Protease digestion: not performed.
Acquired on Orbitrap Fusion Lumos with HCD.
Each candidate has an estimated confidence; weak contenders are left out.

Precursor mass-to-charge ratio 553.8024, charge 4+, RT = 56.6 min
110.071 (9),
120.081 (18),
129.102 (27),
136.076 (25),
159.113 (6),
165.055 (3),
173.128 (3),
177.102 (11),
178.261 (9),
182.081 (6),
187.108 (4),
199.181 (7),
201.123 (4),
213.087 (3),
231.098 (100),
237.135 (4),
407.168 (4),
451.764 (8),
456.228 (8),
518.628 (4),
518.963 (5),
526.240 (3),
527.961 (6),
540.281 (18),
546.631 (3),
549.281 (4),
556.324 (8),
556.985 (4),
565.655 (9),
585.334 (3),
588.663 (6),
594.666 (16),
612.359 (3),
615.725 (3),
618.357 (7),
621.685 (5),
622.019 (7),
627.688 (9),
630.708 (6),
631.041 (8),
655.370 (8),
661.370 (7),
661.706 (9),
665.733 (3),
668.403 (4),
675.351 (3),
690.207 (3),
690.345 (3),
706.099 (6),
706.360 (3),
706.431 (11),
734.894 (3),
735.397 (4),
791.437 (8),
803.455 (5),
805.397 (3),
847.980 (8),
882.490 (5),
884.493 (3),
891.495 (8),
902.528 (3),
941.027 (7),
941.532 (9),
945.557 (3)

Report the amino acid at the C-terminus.
The residue is aspartate (D).

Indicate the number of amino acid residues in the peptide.
The peptide is 19 residues long.

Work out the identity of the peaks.
231.098 -> y2+ | 120.081 -> F immonium | 594.666 -> b15+++ | 177.102 -> a2+ | 565.655 -> b14+++ | 110.071 -> H immonium | 941.532 -> b16++ iso1 | 661.706 -> b17+++ iso1 | 627.688 -> b16+++ | 791.437 -> b13++ | 891.495 -> b15++ | 847.980 -> b14++ | 451.764 -> b8++ | 941.027 -> b16++ | 661.370 -> b17+++ | 159.113 -> SV-CO internal | 527.961 -> b13+++ | 803.455 -> b7+ | 882.490 -> b15-H2O++ | 201.123 -> IS internal | 735.397 -> b12++ iso1 | 187.108 -> SV internal | 173.128 -> IS-CO internal | 213.087 -> y2-H2O+ | 734.894 -> b12++ | 902.528 -> b8+ | 675.351 -> b6+

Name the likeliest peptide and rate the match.
GFSNRIKVWKDHLISVTPD
Match probability: 0.99
Runners-up: none close

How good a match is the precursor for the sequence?
The expected m/z is 553.8023, making the error +0.2 ppm.

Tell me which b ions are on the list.
b6, b7, b8, b12, b13, b14, b15, b16 and b17.

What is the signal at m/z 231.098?
m/z: 231.098 | Ion: y2+ | Description: the last 2 residues (PD), charge 1+